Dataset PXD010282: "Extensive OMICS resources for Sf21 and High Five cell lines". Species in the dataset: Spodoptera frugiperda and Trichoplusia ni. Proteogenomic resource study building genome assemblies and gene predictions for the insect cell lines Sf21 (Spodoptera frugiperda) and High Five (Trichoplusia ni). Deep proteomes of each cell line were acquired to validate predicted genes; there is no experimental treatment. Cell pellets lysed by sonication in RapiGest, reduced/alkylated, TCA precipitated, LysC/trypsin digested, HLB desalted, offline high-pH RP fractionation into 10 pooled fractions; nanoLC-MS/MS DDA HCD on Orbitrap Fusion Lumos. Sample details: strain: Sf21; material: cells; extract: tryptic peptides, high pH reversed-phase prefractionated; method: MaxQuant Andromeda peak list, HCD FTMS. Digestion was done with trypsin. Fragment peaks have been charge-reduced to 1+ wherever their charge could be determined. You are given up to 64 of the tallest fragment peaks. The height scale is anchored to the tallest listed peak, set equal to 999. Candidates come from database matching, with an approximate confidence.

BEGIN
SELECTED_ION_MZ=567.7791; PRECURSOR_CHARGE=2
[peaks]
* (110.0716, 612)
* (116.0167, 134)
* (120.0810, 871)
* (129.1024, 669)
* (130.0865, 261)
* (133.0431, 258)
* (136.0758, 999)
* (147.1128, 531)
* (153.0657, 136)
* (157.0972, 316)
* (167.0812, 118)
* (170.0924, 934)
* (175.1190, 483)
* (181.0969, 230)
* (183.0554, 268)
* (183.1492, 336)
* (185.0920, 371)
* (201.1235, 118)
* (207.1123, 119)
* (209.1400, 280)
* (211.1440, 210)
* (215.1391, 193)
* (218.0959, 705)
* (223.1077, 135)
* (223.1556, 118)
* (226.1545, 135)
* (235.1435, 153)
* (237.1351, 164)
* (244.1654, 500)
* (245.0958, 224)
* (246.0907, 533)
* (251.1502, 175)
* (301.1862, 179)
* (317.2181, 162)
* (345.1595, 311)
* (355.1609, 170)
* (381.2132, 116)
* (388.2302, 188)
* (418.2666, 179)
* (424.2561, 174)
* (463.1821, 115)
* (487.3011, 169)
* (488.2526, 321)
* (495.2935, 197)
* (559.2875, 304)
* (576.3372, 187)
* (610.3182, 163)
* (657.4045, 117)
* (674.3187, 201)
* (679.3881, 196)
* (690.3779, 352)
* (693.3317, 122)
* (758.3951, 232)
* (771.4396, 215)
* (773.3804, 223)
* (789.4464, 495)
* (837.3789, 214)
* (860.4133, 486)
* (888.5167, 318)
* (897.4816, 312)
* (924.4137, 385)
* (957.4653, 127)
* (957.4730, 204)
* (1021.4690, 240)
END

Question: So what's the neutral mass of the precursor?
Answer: Evaluating 2 × (m/z − 1.00728) gives 1133.544 Da.

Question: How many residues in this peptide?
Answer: It contains 10 residues.

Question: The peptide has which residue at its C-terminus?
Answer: Residue: lysine (K).

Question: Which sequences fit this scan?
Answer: LPSYDAPM(ox)PK
ID confidence: 99%

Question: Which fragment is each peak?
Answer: 136.08 [Imm-Y], 129.10 [y1-H2O], 147.11 [y1], 244.17 [y2], 860.41 [y8-CH4SO], 924.41 [y8], 183.15 [a2], 488.25 [y4], 559.29 [y5], 130.09 [y1-NH3], 1021.47 [y9], 773.38 [y7-CH4SO], 837.38 [y7], 211.14 [b2], 674.32 [y6], 495.29 [y5-CH4SO], 424.26 [y4-CH4SO], 610.32 [y6-CH4SO], 226.15 [y2-H2O], 957.47 [y9-CH4SO], 463.18 [internal PSYD]

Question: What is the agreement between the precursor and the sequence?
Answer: Calc. m/z 567.7786, error +0.8 ppm.

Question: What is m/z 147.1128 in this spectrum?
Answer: The ion y1 accounts for m/z 147.1128: the last residue (K), charge 1+.